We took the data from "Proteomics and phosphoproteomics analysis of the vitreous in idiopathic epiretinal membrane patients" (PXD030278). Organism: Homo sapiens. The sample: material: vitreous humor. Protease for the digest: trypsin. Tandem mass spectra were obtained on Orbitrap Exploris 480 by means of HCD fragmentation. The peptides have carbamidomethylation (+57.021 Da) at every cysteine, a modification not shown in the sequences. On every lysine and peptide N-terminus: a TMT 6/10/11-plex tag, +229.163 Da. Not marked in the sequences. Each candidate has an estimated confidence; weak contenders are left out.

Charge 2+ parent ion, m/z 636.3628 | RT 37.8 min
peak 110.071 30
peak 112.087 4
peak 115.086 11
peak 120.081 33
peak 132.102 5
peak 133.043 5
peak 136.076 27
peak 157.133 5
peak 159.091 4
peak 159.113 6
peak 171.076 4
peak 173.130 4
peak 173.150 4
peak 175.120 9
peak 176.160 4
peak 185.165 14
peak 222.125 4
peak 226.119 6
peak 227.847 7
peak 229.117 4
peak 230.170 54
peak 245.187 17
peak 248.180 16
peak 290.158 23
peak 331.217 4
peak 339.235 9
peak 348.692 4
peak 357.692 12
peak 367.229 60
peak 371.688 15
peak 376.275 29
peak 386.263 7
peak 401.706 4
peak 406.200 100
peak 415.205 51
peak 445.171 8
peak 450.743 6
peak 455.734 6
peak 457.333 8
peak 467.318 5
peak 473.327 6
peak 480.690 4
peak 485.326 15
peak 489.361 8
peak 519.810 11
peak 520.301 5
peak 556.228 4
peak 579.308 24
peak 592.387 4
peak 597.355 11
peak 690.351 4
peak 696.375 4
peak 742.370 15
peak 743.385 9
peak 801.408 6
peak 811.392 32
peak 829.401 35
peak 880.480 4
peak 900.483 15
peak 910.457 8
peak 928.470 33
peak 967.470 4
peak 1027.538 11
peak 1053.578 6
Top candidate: HPDYSVVLL 0.99
Mods: only the fixed ones
Formula: C57[13C]4H95N12[15N]O16
Calculated monoisotopic mass: 1270.7124 Da
Precursor mass error: -1.1 ppm
Intensity explained: 59%
Bond coverage: 7 of 8
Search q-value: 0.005
Taxon: Homo sapiens
Measured neutral mass: 1270.711 Da
Peptide ends: one end was not made by the enzyme
Fragment ions:
  110.071 imm. H
  132.102 y1
  136.076 imm. Y
  230.170 intact tag
  245.187 y2
  339.235 a1
  367.229 b1
  371.688 b4 2+
  406.200 b5-H2O 2+
  415.205 b5 2+
  455.734 b6-H2O 2+
  579.308 b3
  742.370 b4
  801.408 a5
  811.392 b5-H2O
  829.401 b5
  910.457 b6-H2O
  928.470 b6
  1027.538 b7